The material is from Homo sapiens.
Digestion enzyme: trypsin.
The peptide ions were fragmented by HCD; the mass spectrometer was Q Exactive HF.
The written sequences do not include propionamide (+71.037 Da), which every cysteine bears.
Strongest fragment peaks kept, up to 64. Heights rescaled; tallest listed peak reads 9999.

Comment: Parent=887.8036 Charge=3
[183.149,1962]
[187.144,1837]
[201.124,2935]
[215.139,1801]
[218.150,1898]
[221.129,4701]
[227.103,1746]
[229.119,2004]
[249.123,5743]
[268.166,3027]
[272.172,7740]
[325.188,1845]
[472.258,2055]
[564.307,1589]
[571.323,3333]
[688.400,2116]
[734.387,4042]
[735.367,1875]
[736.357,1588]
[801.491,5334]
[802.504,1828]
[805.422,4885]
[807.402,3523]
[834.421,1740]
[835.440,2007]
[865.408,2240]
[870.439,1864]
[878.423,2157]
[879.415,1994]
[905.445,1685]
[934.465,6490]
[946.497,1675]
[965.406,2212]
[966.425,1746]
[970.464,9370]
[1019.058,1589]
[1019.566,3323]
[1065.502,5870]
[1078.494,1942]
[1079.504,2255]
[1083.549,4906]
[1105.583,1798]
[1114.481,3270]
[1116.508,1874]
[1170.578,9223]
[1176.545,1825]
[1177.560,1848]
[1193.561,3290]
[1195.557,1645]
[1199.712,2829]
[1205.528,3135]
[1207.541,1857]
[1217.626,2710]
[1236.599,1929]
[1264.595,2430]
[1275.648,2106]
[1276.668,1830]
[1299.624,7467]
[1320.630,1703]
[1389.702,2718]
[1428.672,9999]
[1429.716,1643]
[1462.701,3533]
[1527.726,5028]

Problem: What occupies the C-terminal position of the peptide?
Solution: That is arginine (R).

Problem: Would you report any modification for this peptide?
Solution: No.

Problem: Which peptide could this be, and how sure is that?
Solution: KPSVLYLPLTSPTAQMEAYVAEPR
Estimated probability: 99%

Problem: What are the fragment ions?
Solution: [(272.17, "y2"), (472.26, "y4"), (571.32, "y5"), (688.40, "b6"), (734.39, "y6"), (801.49, "b7"), (805.42, "y7"), (934.47, "y8"), (1065.50, "y9"), (1176.55, "y10-NH3"), (1193.56, "y10"), (1199.71, "b11"), (1264.60, "y11"), (1462.70, "y13")]

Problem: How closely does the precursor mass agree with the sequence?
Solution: Calculated m/z 887.8034 implies an error of +0.2 ppm.